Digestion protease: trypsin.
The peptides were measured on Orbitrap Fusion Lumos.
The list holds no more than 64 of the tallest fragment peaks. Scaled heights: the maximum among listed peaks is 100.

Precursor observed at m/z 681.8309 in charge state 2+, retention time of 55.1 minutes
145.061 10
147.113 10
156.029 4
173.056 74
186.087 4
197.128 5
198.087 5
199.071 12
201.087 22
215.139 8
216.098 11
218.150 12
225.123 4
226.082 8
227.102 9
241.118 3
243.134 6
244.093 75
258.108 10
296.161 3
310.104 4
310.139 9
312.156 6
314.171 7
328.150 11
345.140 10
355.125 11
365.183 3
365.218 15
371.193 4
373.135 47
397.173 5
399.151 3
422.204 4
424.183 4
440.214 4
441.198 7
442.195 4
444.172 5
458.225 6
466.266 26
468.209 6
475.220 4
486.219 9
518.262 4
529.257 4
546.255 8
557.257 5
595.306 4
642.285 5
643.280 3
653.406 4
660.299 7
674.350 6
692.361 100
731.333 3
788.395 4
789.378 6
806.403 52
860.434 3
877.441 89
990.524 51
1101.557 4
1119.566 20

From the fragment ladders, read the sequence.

The neutral mass calculated from the precursor m/z 681.8309 and charge 2+ is 1361.647 Da.

Take water plus a proton (19.018) as the start and read the y series from the C-terminus:
y1 147.113: +128.095 = K
y2 218.150: +71.037 = A
y3 365.218: +147.068 = F
y4 466.266: +101.048 = T
y5 595.306: +129.040 = E
y6 692.361: +97.055 = P
y7 806.403: +114.042 = N
y8 877.441: +71.038 = A
y9 990.524: +113.083 = L/I
y10 1119.566: +129.042 = E
From the final y ion to the full peptide (MH+): 243.09 = maybe D + Q, or E + N, or G + W; order not shown

b ions in order from the N-terminus, measured from a proton (1.007):
b2 173.056: +172.049 = maybe D + G; order not shown
b3 244.093: +71.037 = A
b4 373.135: +129.042 = E
b5 486.219: +113.084 = L/I
b6 557.257: +71.038 = A

That gives [172.049 Da]AELANPETFAK; these steps do not settle the rest. Read L as L or I.

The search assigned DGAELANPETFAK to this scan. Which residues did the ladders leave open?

The gap of 172.049 is DG, calculated 172.048.
Whole peptide: calculated 1361.646 Da, measured 1361.647.

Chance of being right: 99%
Peak labels:
145.061 a(2)
147.113 y(1)
173.056 b(2)
186.087 int AN
201.087 int AE
215.139 int EL-CO
216.098 a(3)
218.150 y(2)
225.123 int EL-H2O
226.082 b(3)-H2O
227.102 int PE
243.134 int EL
244.093 b(3)
258.108 int GAE
296.161 int AEL-H2O
310.139 int PET-H2O
314.171 int AEL
328.150 int PET
345.140 a(4)
355.125 b(4)-H2O
365.218 y(3)
371.193 int GAEL
373.135 b(4)
442.195 int NPET
458.225 a(5)
466.266 y(4)
468.209 b(5)-H2O
475.220 int PETF
486.219 b(5)
546.255 int PETFA
557.257 b(6)
595.306 y(5)
674.350 y(6)-H2O
692.361 y(6)
788.395 y(7)-H2O
789.378 y(7)-NH3
806.403 y(7)
877.441 y(8)
990.524 y(9)
1101.557 y(10)-H2O
1119.566 y(10)